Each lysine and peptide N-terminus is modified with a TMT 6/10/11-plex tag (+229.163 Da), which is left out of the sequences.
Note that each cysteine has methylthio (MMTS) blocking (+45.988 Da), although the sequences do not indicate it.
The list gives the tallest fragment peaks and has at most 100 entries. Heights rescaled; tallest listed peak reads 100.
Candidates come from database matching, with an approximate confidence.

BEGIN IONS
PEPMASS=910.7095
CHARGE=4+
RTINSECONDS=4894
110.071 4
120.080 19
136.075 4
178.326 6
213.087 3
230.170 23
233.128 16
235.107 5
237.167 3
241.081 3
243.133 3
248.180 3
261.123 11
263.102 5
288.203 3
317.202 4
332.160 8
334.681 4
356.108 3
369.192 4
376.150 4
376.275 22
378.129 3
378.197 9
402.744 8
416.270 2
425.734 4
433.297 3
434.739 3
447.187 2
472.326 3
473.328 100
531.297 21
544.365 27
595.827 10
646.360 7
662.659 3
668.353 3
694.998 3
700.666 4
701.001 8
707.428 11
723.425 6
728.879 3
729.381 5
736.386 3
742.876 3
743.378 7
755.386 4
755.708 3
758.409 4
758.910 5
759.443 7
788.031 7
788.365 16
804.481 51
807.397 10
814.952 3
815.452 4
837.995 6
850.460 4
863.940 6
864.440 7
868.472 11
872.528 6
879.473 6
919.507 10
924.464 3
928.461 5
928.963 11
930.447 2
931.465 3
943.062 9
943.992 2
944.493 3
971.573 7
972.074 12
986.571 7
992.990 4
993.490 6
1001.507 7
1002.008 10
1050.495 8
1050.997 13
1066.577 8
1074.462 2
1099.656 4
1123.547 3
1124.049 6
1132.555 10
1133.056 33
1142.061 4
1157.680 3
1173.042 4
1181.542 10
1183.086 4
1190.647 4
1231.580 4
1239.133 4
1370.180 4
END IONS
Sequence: SVDHSIPRS(+79.97)PVELEEDFDVIFDPYAPK - 98%
Calculated mass: 3638.7951 Da
Precursor error: +3.8 ppm
Explained intensity: 75%
Bond coverage: 20 of 26
From protein: Supervillin (Svil, Q8K4L3)
Protein's organism: Mus musculus
Measured neutral mass: 3638.809 Da
Residues the ladder does not order: P7-V11, F17-D18, V19-I20
Marked peaks: 473.328 [y2], 804.481 [y5], 544.365 [y3], 230.170 [intact tag], 376.275 [y1], 531.297 [b3], 120.080 [F immonium], 788.365 [b18 3+ isotope], 233.128 [internal PY-CO], 1050.997 [b16 2+ isotope], 261.123 [internal PY], 928.963 [b14 2+ isotope], 707.428 [y4], 868.472 [b6], 1002.008 [b16-H3PO4 2+ isotope], 1181.542 [b18 2+], 1132.555 [b18-H3PO4 2+], 807.397 [b12 2+], 919.507 [y6], 595.827 [b9-H3PO4 2+], 378.197 [b5 2+], 701.001 [b16 3+ isotope], 402.744 [y5 2+], 332.160 [internal PYA], 1066.577 [y7], 1050.495 [b16 2+], 788.031 [b18 3+], 864.440 [b13 2+ isotope], 1001.507 [b16-H3PO4 2+], 993.490 [b15 2+ isotope], 863.940 [b13 2+], 879.473 [b14-H3PO4 2+], 928.461 [b14 2+], 758.910 [b12-H3PO4 2+ isotope], 235.107 [internal YA], 263.102 [internal DF], 136.075 [Y immonium], 850.460 [b6-H2O], 376.150 [internal DPY], 110.071 [H immonium], 425.734 [b6-H2O 2+], 815.452 [b13-H3PO4 2+ isotope], 369.192 [b5-H2O 2+], 317.202 [b1], 334.681 [b4 2+], 755.386 [b5], 758.409 [b12-H3PO4 2+], 992.990 [b15 2+], 700.666 [b16 3+], 1190.647 [b9-H3PO4], 742.876 [b11 2+], 814.952 [b13-H3PO4 2+], 944.493 [b15-H3PO4 2+ isotope], 378.129 [internal DFD], 237.167 [y2 2+], 668.353 [b4], 434.739 [b6 2+], 243.133 [internal EL], 213.087 [internal DP], 447.187 [internal DPYA], 416.270 [b2], 943.992 [b15-H3PO4 2+]

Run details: The analysed material came from Mus musculus. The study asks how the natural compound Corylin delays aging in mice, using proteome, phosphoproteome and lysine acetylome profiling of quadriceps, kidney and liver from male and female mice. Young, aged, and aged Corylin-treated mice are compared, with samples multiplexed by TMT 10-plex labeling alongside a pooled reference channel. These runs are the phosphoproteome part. The sample: strain: C57BL/6J; material: quadriceps muscle; extract: TiO2 phosphopeptide enrichment (acetyl-lysine flow-through); sex: male; mixed groups: young, aged, aged + Corylin, pooled reference. Enzymatic digestion was performed using trypsin. Data acquired on Orbitrap Fusion Lumos.